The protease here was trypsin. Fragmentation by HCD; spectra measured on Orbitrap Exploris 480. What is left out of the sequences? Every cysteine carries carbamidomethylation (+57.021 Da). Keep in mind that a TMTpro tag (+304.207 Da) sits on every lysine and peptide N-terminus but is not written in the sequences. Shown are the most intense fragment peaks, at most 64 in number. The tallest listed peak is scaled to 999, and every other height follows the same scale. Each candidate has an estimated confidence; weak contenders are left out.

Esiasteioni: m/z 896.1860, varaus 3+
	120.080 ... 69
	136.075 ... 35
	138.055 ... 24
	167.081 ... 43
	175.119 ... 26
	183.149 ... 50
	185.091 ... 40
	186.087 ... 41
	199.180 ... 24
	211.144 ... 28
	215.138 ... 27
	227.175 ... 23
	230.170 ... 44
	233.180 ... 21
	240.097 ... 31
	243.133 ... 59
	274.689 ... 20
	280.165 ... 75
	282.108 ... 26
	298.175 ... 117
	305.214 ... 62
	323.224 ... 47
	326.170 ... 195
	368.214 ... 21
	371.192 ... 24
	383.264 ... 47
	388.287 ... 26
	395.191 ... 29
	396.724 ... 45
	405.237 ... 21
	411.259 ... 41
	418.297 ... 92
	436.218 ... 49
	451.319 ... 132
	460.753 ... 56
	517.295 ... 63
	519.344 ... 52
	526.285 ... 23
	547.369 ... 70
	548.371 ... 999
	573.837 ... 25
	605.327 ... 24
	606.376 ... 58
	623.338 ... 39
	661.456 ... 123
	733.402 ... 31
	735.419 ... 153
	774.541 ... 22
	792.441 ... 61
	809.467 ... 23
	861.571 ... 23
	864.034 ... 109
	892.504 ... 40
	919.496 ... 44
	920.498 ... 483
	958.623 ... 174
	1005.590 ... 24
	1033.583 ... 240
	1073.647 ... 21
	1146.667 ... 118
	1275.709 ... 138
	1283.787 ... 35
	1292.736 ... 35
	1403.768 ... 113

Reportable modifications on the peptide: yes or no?
No, nothing to report.

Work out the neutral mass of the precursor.
2685.536 Da, found by subtracting 1.00728 from the m/z and multiplying the difference by 3.

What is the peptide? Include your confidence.
ITSEGQILEQPLDPSLIPK - 99%

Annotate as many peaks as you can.
y(2)	548.371
b(6)	920.498
b(7)	1033.583
internal PLD	326.170
y(6)	958.623
b(4)	735.419
b(9)	1275.709
y(1)	451.319
y(3)	661.456
b(8)	1146.667
internal PSL	298.175
b(10)	1403.768
b(1)	418.297
internal PSL-H2O	280.165
tag ion	305.214
b(5)	792.441
internal LE	243.133
b(3)	606.376
b(2)	519.344
internal PL-CO	183.149
internal PS-H2O	167.081
internal PSLI	411.259
internal GQ	186.087
a(6)	892.504
internal PS	185.091
internal PLDPSL	623.338
y(9)	1283.787
internal PL	211.144
internal LE-CO	215.138
internal LEQ	371.192
a(7)	1005.590
internal IL-CO	199.180
internal IL	227.175
y(5)	861.571
y(4)	774.541
y(7)	1073.647
y(2)^2	274.689

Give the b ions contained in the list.
b1, b2, b3, b4, b5, b6, b7, b8, b9 and b10.

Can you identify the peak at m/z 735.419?
It is b(4) at m/z 735.419: the first 4 residues (ITSE), charge 1+.

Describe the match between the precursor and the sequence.
The calculated m/z comes out at 896.1889, for an error of -3.3 ppm.